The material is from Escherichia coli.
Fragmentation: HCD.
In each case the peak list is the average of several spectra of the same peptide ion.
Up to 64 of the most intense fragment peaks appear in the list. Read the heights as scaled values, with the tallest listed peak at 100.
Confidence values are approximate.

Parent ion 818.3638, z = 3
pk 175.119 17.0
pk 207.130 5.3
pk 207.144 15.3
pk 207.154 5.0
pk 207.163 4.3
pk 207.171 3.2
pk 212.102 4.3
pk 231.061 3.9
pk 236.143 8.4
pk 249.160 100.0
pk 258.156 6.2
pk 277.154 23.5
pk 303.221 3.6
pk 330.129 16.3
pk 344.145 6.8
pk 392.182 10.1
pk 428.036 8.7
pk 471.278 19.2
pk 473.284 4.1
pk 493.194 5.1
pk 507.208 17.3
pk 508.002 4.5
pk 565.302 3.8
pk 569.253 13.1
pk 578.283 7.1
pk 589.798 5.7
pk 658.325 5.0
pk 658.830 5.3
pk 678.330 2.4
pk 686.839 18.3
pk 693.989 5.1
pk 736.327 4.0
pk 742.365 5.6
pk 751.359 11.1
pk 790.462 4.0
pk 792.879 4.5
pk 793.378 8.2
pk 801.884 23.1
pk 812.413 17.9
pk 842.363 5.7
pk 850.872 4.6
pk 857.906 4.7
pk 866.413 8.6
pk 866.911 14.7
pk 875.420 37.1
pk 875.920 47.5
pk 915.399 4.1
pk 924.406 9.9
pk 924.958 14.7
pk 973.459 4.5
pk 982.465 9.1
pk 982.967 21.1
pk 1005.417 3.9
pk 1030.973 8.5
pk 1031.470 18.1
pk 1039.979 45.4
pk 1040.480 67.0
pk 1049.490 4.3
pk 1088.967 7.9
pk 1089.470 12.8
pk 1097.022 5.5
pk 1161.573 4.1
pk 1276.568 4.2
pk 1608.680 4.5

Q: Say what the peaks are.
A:
- 175.119: y1 +R
- 569.253: y4 +GRT[Phospho]
- 1005.417: y8
- 1276.568: y11 +GTL
- 850.872: y15 2+
- 924.406: y16 2+ +F
- 1088.967: y19 2+ +DDV
- 277.154: b2 +YI
- 392.182: b3 +D
- 507.208: b4 +D
- 258.156: y2-H3PO4
- 471.278: y4-H3PO4
- 236.143: y4-H3PO4 2+
- 589.798: y11-H3PO4 2+
- 658.325: y12-H3PO4 2+
- 686.839: y13-H3PO4 2+
- 751.359: y14-H3PO4 2+
- 801.884: y15-H3PO4 2+
- 875.420: y16-H3PO4 2+
- 915.399: y16-H2O 2+
- 924.958: y17-H3PO4 2+
- 982.465: y18-H3PO4 2+
- 1039.979: y19-H3PO4 2+
- 249.160: a2
- 231.061: internal DD
- 330.129: internal DDV
- 344.145: internal IDD
- 658.830: y12-H3PO4 2+ isotope
- 875.920: y16-H3PO4 2+ isotope
- 982.967: y18-H3PO4 2+ isotope
- 1040.480: y19-H3PO4 2+ isotope
- 1089.470: y19 2+ isotope

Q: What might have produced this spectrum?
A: YIDDVFTEGHGTLYASDGRT[Phospho]R
Confidence in the match: 99%

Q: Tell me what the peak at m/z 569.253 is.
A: m/z 569.253 corresponds to y4, i.e. the last 4 residues (GRTR), charge 1+.

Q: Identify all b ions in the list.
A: b2, b3 and b4.

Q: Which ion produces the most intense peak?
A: At m/z 249.160 the ion is a2, which denotes the first 2 residues (YI), charge 1+, minus CO.